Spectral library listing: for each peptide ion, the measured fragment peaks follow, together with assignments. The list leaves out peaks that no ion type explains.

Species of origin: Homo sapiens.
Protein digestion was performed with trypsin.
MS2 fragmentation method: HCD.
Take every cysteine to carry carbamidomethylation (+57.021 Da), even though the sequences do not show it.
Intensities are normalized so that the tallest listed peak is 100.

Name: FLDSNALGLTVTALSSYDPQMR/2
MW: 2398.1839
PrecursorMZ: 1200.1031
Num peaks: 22
175.119 10 y1+
233.163 7 a2+
273.119 5 int(SNA)
373.209 8 int(TVTA)
376.184 4 b3+
388.145 5 int(DSNA)
531.271 100 y4+
631.278 5 b6-NH3+
646.295 9 y5+
648.298 14 b6+
761.388 5 b7+
818.404 4 b8+
983.426 24 y8+
1131.610 12 b11+
1167.548 14 y10+
1268.596 35 y11+
1303.689 9 b13+
1367.659 17 y12+
1468.711 44 y13+
1638.817 36 y15+
1639.822 39 y15+ isotope
1751.892 13 y16+
Confidence: 99%

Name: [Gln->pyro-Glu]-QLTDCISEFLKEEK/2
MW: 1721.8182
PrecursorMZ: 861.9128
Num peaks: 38
101.071 8 imm(Q)
102.055 10 imm(E)
120.081 51 imm(F)
129.102 32 y1-H2O+
130.086 11 y1-NH3+
133.043 19 imm(C(cam))
147.113 24 y1+
173.129 8 int(IS-CO)
197.129 8 a2+
201.123 10 int(IS)
217.082 15 int(TD)
246.127 12 int(CI-CO)
258.145 18 y2-H2O+
274.121 17 int(CI)
276.156 21 y2+
326.171 19 b3+
364.151 8 int(SEF)
377.113 11 int(TDC)
387.188 19 y3-H2O+
405.197 19 y3+
423.188 12 b4-H2O+
441.198 35 b4+
533.295 27 y4+
601.229 26 b5+
641.821 28 y10++
646.378 15 y5+
699.331 11 y11++
714.312 17 b6+
749.859 12 y12++
750.357 12 y12++ isotope
793.446 17 y6+
852.909 11 p-H2O++
853.408 16 p-NH3++
922.492 19 y7+
991.509 10 y8-H2O+
1009.520 100 y8+
1122.609 28 y9+
1282.634 12 y10+
Confidence: 90%